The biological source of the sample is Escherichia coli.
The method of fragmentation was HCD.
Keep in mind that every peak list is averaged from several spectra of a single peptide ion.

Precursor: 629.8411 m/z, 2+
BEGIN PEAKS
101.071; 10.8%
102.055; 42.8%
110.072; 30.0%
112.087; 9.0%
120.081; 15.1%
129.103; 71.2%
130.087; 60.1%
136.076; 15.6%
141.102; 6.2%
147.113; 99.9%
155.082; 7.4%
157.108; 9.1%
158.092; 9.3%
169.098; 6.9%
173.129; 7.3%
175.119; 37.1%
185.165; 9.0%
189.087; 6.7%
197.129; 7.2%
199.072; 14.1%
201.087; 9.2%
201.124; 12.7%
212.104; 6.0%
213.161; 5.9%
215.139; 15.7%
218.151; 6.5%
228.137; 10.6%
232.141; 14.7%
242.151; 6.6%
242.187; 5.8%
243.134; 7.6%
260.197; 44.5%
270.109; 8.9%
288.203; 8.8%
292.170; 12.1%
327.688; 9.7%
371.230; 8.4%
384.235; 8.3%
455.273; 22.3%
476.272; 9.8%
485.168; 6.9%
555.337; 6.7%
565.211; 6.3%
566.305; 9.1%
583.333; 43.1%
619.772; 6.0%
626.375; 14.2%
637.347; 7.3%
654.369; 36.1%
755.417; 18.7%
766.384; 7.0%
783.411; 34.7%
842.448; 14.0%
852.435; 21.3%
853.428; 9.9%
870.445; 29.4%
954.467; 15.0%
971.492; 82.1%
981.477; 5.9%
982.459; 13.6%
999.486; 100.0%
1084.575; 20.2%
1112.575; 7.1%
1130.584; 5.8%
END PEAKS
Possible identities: {"RNIAQAESEIK": 0.99}
Modified residues: none
Matched intensity: 76%
Cleavages seen: 8 of 10
Protein: Methyl-accepting chemotaxis protein III (trg, P05704)
Organism: Escherichia coli
Residues whose order the peaks leave open: R1-I3
Interpreted peaks:
BEGIN PEAKS
101.071; 10.8% immonium Q
102.055; 42.8% immonium E
110.072; 30.0% ?
112.087; 9.0% immonium R-17
120.081; 15.1% ?
129.103; 71.2% y1-18
130.087; 60.1% y1-17
136.076; 15.6% ?
141.102; 6.2% ?
147.113; 99.9% y1
155.082; 7.4% ?
157.108; 9.1% ?
158.092; 9.3% ?
169.098; 6.9% ?
173.129; 7.3% ?
175.119; 37.1% ?
185.165; 9.0% ?
189.087; 6.7% ?
197.129; 7.2% ?
199.072; 14.1% ?
201.087; 9.2% internal-AE
201.124; 12.7% ?
212.104; 6.0% ?
213.161; 5.9% ?
215.139; 15.7% internal-EI-28
218.151; 6.5% ?
228.137; 10.6% internal-NI
232.141; 14.7% ?
242.151; 6.6% ?
242.187; 5.8% y2-18
243.134; 7.6% internal-EI
260.197; 44.5% y2
270.109; 8.9% ?
288.203; 8.8% ?
292.170; 12.1% b5^2
327.688; 9.7% b6^2
371.230; 8.4% y3-18
384.235; 8.3% b3
455.273; 22.3% b4
476.272; 9.8% y4
485.168; 6.9% ?
555.337; 6.7% a5
565.211; 6.3% ?
566.305; 9.1% b5-17
583.333; 43.1% b5
619.772; 6.0% ?
626.375; 14.2% a6
637.347; 7.3% b6-17
654.369; 36.1% b6
755.417; 18.7% a7
766.384; 7.0% b7-17
783.411; 34.7% b7
842.448; 14.0% a8
852.435; 21.3% b8-18
853.428; 9.9% b8-18+i
870.445; 29.4% b8
954.467; 15.0% ?
971.492; 82.1% a9
981.477; 5.9% b9-18
982.459; 13.6% b9-17
999.486; 100.0% b9
1084.575; 20.2% y10-18
1112.575; 7.1% b10
1130.584; 5.8% ?
END PEAKS